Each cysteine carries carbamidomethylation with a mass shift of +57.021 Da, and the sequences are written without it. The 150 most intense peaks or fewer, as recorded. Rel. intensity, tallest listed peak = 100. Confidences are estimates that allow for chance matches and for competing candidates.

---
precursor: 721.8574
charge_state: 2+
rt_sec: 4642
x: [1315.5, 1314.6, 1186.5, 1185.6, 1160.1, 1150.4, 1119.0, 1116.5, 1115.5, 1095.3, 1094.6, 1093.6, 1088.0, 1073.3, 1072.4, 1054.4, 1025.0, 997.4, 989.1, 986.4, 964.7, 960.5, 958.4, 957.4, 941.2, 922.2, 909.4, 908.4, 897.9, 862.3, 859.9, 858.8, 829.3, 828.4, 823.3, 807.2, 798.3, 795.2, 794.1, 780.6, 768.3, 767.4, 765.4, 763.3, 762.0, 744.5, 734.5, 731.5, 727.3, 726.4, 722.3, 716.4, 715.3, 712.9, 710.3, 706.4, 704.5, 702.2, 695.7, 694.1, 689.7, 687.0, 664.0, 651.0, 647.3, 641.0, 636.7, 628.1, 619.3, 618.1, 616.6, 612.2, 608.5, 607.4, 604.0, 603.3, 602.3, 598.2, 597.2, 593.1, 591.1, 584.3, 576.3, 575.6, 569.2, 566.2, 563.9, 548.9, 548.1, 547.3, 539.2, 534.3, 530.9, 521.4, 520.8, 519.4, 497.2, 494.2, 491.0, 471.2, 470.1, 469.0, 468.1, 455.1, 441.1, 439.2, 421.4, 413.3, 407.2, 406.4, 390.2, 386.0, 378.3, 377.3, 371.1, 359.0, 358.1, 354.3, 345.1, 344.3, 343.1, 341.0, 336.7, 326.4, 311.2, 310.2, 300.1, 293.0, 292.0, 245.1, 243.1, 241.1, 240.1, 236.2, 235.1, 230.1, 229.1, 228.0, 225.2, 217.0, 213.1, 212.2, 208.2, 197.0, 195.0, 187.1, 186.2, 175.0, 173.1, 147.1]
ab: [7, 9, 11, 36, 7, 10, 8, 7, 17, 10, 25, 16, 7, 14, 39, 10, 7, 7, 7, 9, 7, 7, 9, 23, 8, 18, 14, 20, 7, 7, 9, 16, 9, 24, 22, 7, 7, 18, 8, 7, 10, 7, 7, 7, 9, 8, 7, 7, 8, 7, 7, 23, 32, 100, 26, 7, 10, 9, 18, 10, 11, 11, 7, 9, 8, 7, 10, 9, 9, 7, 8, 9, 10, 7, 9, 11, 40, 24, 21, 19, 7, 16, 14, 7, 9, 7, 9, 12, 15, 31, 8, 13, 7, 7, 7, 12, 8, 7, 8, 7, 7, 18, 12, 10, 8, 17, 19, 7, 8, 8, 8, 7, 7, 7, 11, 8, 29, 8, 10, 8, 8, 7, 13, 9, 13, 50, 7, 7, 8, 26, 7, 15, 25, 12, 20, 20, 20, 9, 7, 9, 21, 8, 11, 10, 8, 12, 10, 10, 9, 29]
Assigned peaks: 147.1 = y1; 230.1 = a2; 240.1 = b2-H2O; 310.2 = y2; 343.1 = a3; 371.1 = b3; 439.2 = y3; 468.1 = b4-H2O; 597.2 = b5-H2O; 598.2 = b5-NH3; 602.3 = y4; 603.3 = y4 isotope; 710.3 = b6-H2O; 712.9 = parent-H2O 2+; 715.3 = y5; 828.4 = y6; 829.3 = y6 isotope; 957.4 = y7; 958.4 = y7 isotope; 986.4 = b8-H2O; 1072.4 = y8; 1073.3 = y8 isotope; 1115.5 = b9-H2O; 1185.6 = y9; 1186.5 = y9 isotope; 1314.6 = y10; 1315.5 = y10 isotope
Best hit: QEIDEILYEYK
How sure: confident, 99%
Theoretical neutral mass: 1441.6977 Da
Share of listed intensity explained: 33%
Bond coverage: 10 of 10
Protein's organism: Filifactor alocis
Precursor neutral mass: 1441.700 Da

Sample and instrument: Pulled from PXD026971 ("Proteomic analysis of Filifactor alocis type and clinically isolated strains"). Source species: Filifactor alocis. Sample details: material: cells; medium: fastidious anaerobe agar; time: 3 days; extract: tryptic digest (PreOmics iST). Enzymatic digestion was performed using trypsin. The instrument in this experiment was Orbitrap Fusion; ions were fragmented by HCD. Fragment m/z values are accurate only to about 0.5.